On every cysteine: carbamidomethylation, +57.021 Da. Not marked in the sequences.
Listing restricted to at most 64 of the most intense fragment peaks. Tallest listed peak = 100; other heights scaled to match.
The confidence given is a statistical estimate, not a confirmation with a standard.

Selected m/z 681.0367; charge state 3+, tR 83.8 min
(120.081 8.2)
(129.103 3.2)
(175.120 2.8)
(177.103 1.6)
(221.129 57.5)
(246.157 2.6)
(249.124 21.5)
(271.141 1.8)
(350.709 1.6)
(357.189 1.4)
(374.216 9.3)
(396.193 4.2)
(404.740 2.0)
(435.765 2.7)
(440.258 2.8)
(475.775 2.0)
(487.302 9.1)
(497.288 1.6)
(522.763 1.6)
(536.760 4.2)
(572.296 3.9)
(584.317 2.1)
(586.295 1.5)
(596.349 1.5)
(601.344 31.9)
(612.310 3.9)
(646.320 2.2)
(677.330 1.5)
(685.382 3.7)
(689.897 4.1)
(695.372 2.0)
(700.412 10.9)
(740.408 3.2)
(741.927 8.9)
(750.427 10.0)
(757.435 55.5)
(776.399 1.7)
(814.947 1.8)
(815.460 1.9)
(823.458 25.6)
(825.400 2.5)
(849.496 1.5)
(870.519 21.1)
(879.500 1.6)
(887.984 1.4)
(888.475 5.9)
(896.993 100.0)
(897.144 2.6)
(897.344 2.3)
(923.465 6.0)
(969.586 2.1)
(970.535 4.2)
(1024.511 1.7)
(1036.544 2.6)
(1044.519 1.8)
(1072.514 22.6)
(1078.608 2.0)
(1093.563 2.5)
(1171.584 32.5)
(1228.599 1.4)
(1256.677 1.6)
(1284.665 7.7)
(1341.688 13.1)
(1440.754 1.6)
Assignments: 175.120: y1; 246.157: y2; 374.216: y3; 487.302: y4; 601.344: y5; 700.412: y6; 350.709: y6 2+; 757.435: y7; 870.519: y8; 435.765: y8 2+; 969.586: y9; 685.382: y12 2+; 741.927: y13 2+; 823.458: y14 2+; 896.993: y15 2+; 970.535: y16 2+; 249.124: b2; 396.193: b3; 1072.514: b8; 536.760: b8 2+; 1171.584: b9; 586.295: b9 2+; 1284.665: b10; 1341.688: b11; 1440.754: b12; 357.189: y3-NH3; 584.317: y5-NH3; 740.408: y7-NH3; 814.947: y14-NH3 2+; 887.984: y15-H2O 2+; 888.475: y15-NH3 2+; 221.129: a2; 1044.519: a8; 1256.677: a10; 271.141: internal-GVN; 120.081: imm. F
Sequence: TFFYLRDEVLGVNIQAR - 0.99
Modified residues: none
Chemical formula: C94H145N25O26
Theoretical neutral mass: 2040.0793 Da
Matched intensity: 87%
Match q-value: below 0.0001
Neutral mass: 2040.088 Da
Stretches of unproven order: R6-E8

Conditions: The digest was prepared with trypsin. Measured on Orbitrap Fusion Lumos (HCD).